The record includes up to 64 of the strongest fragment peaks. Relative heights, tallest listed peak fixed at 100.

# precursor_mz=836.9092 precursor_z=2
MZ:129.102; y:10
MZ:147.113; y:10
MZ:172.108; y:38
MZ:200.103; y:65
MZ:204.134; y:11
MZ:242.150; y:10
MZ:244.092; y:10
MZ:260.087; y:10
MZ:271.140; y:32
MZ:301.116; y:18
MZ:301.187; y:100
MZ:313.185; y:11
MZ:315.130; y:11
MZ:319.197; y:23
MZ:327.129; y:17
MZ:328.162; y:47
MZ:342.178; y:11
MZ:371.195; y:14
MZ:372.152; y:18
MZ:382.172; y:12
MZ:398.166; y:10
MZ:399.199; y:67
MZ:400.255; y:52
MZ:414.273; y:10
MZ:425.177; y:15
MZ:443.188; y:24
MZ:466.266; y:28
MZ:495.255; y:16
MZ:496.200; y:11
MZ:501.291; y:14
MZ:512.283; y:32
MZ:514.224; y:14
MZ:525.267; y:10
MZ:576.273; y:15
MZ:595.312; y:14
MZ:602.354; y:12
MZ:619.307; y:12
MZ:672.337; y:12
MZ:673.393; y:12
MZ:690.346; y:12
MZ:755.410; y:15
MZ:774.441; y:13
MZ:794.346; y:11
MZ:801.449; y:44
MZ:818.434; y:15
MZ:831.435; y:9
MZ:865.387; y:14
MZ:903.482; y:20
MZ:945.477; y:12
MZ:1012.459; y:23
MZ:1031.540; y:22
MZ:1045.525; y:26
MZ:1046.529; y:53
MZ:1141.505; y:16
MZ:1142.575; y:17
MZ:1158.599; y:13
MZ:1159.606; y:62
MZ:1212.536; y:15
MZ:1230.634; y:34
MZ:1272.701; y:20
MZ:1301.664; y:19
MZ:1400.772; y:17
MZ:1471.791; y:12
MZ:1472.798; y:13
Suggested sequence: not identified
Measured neutral mass: 1671.804 Da

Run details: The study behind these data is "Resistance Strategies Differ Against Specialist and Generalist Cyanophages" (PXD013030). Sample details: organism: Synechococcus; treatment: cyanophage infection. The sample was digested using trypsin. Which instrument and fragmentation? Q Exactive and HCD.